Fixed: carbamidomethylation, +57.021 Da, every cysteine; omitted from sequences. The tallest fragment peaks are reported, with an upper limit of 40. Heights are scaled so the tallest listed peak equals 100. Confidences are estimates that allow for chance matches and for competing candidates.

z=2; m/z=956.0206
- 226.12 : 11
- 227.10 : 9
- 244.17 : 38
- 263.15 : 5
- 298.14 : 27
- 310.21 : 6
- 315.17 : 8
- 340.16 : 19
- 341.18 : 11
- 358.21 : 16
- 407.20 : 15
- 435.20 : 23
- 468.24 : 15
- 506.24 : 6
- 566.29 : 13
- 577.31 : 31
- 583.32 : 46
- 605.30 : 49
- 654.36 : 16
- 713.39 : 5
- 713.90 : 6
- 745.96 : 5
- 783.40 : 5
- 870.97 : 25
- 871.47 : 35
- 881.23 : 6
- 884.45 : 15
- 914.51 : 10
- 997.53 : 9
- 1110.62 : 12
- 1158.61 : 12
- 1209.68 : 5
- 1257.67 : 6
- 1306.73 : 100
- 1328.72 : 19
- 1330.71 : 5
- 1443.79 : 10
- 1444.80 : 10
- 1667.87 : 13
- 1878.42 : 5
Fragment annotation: 244.17 y2 +PK; 358.21 y3 +N; 583.32 y5 +PQ; 654.36 y6 +A; 783.40 y7 +E; 884.45 y8 +T; 997.53 y9 +L; 1110.62 y10 +L; 1209.68 y11 +V; 1306.73 y12 +P; 1443.79 y13 +H; 870.97 y16^2 +PEA; 468.24 b5; 605.30 b6 +H; 914.51 b9 +PVL; 1257.67 b12 +LTE; 1328.72 b13 +A; 713.39 b14^2 +P; 1667.87 b16 +QN; 341.18 y3-17; 566.29 y5-17; 577.31 a6; 226.12 internal PQ; 227.10 internal PE; 298.14 internal APE; 310.21 internal PVL; 340.16 internal PQN; 435.20 internal PEAH; 871.47 y16^2 13C; 1444.80 y13 13C
Sequence: VAPEAHPVLLTEAPQNPK [99%]
Molecular formula: C86H139N23O26
Calculated mass: 1910.0262 Da
Matched intensity: 89%
Bonds covered: 13 of 17
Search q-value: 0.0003
Precursor neutral mass: 1910.027 Da
Order not shown by the fragments: V1-A2, P3-A5, P17-K18

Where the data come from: Proteins were subjected to digestion with trypsin. These spectra were measured on Orbitrap Fusion.